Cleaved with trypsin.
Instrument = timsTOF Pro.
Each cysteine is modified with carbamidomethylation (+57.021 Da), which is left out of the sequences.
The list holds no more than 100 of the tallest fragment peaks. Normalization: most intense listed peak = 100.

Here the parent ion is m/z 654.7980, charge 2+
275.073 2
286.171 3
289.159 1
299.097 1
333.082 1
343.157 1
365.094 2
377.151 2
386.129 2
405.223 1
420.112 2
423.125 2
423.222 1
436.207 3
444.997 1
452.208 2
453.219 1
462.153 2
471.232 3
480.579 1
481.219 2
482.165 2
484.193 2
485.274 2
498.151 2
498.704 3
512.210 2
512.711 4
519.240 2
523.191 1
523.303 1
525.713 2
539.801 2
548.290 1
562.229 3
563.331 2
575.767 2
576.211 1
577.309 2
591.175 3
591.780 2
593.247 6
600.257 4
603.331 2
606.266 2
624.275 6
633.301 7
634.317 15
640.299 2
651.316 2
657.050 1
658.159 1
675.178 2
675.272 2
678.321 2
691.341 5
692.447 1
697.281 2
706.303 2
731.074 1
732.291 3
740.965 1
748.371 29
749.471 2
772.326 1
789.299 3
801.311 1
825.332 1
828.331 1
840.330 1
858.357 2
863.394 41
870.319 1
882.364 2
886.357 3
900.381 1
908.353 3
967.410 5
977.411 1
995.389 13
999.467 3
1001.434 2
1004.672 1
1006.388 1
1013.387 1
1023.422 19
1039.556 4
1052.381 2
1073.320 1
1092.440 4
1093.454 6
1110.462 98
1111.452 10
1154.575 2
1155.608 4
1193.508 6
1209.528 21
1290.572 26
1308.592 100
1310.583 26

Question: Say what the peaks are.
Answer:
m/z 577.309: y6
m/z 634.317: y7 +G
m/z 691.341: y8 +G
m/z 748.371: y9 +G
m/z 863.394: y10 +D
m/z 1023.422: y11 +C
m/z 512.210: y11^2
m/z 1110.462: y12 +S
m/z 1209.528: y13 +V
m/z 286.171: b3 +VVS
m/z 675.272: b7
m/z 732.291: b8 +G
m/z 789.299: b9 +G
m/z 886.357: b10 +P
m/z 999.467: b11 +L
m/z 1193.508: b13 +GH
m/z 405.223: y4-H2O
m/z 1092.440: y12-H2O
m/z 1308.592: parent
m/z 333.082: internal-CDG
m/z 420.112: internal-SCDG

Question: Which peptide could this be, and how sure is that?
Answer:
1) VVSCDGGGGPLGHP [99%]

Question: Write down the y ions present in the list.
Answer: y6, y7, y8, y9, y10, y11, y12 and y13.